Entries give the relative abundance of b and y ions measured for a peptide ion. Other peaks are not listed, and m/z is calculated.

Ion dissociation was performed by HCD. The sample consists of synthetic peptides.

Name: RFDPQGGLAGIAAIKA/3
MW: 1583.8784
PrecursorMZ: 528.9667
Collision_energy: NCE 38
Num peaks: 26
218.150 43 y2+
258.632 1 b4++
293.700 1 y6++
304.177 6 b2+
322.661 18 b5++
331.234 13 y3+
351.172 26 b6++
379.683 10 b7++
402.271 14 y4+
419.204 100 b3+
436.225 4 b8++
471.743 3 b9++
473.308 26 y5+
500.254 3 b10++
516.257 7 b4+
586.392 3 y6+
643.414 20 y7+
644.315 9 b5+
701.337 5 b6+
714.451 16 y8+
758.358 63 b7+
871.442 14 b8+
884.556 1 y10+
941.578 4 y11+
942.479 2 b9+
999.501 12 b10+

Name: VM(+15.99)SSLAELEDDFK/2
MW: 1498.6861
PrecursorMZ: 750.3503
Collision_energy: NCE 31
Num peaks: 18
147.113 19 y1+
247.111 65 b2+
294.181 34 y2+
334.143 19 b3+
409.208 15 y3+
421.175 8 b4+
524.235 23 y4+
534.259 3 b5+
605.296 3 b6+
653.278 27 y5+
700.816 5 y12++
766.362 34 y6+
895.404 35 y7+
966.441 71 y8+
1079.526 27 y9+
1166.558 29 y10+
1253.590 100 y11+
1400.625 3 y12+

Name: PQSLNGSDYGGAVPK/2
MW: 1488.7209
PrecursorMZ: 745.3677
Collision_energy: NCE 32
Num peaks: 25
147.113 8 y1+
226.119 43 b2+
244.166 100 y2+
313.151 22 b3+
343.234 6 y3+
414.271 2 y4+
426.235 6 b4+
471.293 2 y5+
528.314 5 y6+
540.278 6 b5+
684.331 1 b7+
691.377 11 y7+
696.841 1 y14++
799.358 7 b8+
806.404 5 y8+
893.436 6 y9+
950.458 17 y10+
962.421 2 b9+
1064.501 19 y11+
1076.464 3 b11+
1147.501 8 b12+
1177.585 8 y12+
1246.570 11 b13+
1264.617 28 y13+
1392.675 1 y14+

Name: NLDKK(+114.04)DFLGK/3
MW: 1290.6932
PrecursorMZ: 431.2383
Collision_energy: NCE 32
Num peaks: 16
147.113 28 y1+
159.113 1 y3++
204.134 100 y2+
228.134 9 b2+
232.647 2 y4++
317.218 35 y3+
343.161 2 b3+
464.287 31 y4+
471.256 3 b4+
475.277 20 y7++
532.790 73 y8++
579.314 41 y5+
589.332 23 y9++
821.452 17 y6+
949.547 2 y7+
1064.573 4 y8+

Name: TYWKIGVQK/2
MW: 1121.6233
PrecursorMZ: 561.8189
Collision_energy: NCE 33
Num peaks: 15
147.113 87 y1+
265.118 33 b2+
275.171 15 y2+
374.240 6 y3+
429.763 23 y7++
431.261 46 y4+
451.198 7 b3+
511.295 17 y8++
544.345 73 y5+
672.440 68 y6+
692.377 11 b5+
749.398 8 b6+
848.466 25 b7+
858.520 100 y7+
976.525 7 b8+

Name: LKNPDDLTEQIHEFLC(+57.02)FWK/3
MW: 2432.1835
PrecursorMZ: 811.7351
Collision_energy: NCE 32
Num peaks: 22
147.113 40 y1+
242.186 73 b2+
333.192 37 y2+
356.229 60 b3+
480.261 33 y3+
583.776 13 y8++
640.291 27 y4+
702.859 13 b12++
753.375 17 y5+
819.393 27 y12++
875.935 17 y13++
897.457 10 b15++
900.444 33 y6+
933.448 23 y14++
990.962 13 y15++
1026.510 13 b9+
1029.486 37 y7+
1039.488 100 y16++
1096.510 37 y17++
1166.545 50 y8+
1279.629 23 y9+
1407.688 17 y10+

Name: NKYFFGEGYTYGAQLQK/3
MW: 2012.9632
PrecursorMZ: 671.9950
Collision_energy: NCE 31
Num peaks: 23
136.074 100 Y immonium
147.113 14 y1+
275.171 10 y2+
388.255 14 y3+
404.222 10 y7++
406.208 9 b3+
443.708 3 b7++
454.745 2 y8++
516.314 9 y4+
553.277 13 b4+
587.351 14 y5+
604.275 5 b10++
644.373 93 y6+
700.345 11 b5+
757.367 11 b6+
807.436 61 y7+
886.409 12 b7+
908.484 44 y8+
943.431 40 b8+
1071.547 3 y9+
1106.494 14 b9+
1128.568 3 y10+
1207.542 6 b10+

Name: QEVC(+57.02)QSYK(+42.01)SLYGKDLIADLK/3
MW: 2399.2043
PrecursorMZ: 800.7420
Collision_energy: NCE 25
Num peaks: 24
147.113 8 y1+
258.108 21 b2+
260.197 33 y2+
357.177 16 b3+
375.224 2 y3+
446.261 3 y4+
486.790 9 y9++
517.208 3 b4+
568.322 10 y10++
624.864 2 y11++
668.380 15 y12++
672.429 3 y6+
753.432 17 y13++
787.456 5 y7+
834.964 30 y14++
878.480 79 y15++
921.441 2 b15++
942.509 61 y16++
972.572 7 y9+
1022.525 100 y17++
1072.059 64 y18++
1135.636 8 y10+
1136.580 9 y19++
1335.752 3 y12+

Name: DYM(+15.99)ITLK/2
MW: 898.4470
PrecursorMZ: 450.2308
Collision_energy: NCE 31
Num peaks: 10
147.113 38 y1+
260.197 27 y2+
279.098 14 b2+
311.186 3 y5++
361.245 42 y3+
392.717 15 y6++
426.133 22 b3+
474.329 57 y4+
621.364 100 y5+
784.427 4 y6+